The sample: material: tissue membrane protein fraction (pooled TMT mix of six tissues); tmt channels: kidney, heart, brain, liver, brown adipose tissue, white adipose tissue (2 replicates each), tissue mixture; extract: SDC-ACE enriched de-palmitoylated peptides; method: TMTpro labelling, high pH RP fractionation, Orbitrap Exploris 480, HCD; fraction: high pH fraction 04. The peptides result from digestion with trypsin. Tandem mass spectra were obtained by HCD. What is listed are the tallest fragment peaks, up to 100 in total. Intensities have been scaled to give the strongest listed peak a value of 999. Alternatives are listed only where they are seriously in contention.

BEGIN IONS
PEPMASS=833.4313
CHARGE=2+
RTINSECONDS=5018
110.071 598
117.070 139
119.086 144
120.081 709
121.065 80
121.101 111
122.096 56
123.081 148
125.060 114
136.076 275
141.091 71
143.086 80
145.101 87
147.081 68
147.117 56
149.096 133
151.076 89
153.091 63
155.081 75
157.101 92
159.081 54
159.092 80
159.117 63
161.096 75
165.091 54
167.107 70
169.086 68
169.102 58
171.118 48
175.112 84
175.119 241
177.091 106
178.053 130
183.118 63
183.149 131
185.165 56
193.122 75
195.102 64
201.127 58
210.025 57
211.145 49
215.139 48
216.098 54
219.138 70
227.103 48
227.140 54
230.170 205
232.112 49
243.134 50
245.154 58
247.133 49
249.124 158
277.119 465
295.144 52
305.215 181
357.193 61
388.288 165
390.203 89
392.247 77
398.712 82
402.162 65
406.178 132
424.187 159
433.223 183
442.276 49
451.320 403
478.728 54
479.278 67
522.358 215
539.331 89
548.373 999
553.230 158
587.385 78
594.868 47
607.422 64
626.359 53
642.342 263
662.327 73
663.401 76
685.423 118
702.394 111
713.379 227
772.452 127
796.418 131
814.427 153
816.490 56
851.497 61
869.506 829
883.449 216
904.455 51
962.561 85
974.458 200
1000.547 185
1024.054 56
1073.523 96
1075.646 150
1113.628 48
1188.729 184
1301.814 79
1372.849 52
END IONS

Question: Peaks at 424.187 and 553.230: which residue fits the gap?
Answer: The residue mass of glutamate (E) is 129.043, which matches the gap of 129.043.

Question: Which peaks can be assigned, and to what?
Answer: [(451.320, "y1 +K[TMTpro]"), (522.358, "y2 +A"), (685.423, "y3 +Y"), (772.452, "y4 +S"), (869.506, "y5 +P"), (1000.547, "y6 +M"), (1113.628, "y7 +I"), (277.119, "b2 +EF"), (424.187, "b3 +F"), (553.230, "b4 +E"), (851.497, "y5-18"), (406.178, "b3-18"), (249.124, "a2"), (390.203, "internal-FEI"), (120.081, "Imm-F"), (136.076, "Imm-Y"), (305.215, "intact tag")]

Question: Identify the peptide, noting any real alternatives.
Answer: EFFEIMPSYAK[TMTpro] - secure

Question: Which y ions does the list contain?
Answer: y1, y2, y3, y4, y5, y6 and y7.

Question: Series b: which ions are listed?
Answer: b2, b3 and b4.

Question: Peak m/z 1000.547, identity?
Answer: Ion y6 is the peak at m/z 1000.547: the last 6 residues (MPSYAK), charge 1+.